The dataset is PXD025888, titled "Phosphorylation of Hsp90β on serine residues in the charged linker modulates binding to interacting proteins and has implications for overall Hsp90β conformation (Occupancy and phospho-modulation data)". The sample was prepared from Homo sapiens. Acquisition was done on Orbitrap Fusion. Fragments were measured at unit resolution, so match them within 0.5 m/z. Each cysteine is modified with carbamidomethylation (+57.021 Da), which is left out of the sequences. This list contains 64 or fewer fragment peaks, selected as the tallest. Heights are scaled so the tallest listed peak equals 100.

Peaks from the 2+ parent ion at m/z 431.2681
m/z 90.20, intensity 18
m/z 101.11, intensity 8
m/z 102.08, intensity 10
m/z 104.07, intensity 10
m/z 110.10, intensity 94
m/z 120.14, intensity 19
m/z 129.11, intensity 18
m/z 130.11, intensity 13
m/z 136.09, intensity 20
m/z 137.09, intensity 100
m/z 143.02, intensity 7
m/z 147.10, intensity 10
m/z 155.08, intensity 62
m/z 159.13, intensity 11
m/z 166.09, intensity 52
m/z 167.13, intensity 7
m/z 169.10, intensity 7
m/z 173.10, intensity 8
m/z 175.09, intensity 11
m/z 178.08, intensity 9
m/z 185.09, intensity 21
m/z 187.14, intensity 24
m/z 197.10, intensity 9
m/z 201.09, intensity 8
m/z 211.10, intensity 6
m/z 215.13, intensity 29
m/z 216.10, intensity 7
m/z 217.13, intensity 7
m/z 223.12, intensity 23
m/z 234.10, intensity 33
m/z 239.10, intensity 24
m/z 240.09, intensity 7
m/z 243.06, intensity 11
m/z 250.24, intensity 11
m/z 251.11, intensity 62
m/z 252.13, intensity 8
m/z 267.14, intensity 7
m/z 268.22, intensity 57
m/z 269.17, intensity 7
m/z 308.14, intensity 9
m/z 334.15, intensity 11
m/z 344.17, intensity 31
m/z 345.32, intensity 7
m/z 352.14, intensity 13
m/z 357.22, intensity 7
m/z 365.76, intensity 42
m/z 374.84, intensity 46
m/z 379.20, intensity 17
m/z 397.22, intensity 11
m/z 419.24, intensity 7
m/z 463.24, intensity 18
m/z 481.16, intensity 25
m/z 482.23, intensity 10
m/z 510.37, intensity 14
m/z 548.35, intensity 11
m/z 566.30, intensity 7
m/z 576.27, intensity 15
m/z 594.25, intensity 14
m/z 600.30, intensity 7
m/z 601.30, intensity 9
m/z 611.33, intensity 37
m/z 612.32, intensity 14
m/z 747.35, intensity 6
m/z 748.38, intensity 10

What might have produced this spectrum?
IHTLELK[Label:13C(6)15N(2)] (99%)

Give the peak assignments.
110.10 (immonium H); 137.09 (y1-H2O+); 155.08 (y1+); 223.12 (a2+); 250.24 (y2-H2O+); 251.11 (b2+); 268.22 (y2+); 334.15 (b3-H2O+); 352.14 (b3+); 374.84 (y6++); 379.20 (y3-H2O+); 397.22 (y3+); 510.37 (y4+); 566.30 (a5+); 576.27 (b5-H2O+); 594.25 (b5+); 611.33 (y5+); 612.32 (y5+ iso1); 748.38 (y6+)

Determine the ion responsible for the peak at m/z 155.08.
That peak, m/z 155.08, is y1+: the last residue (K), charge 1+.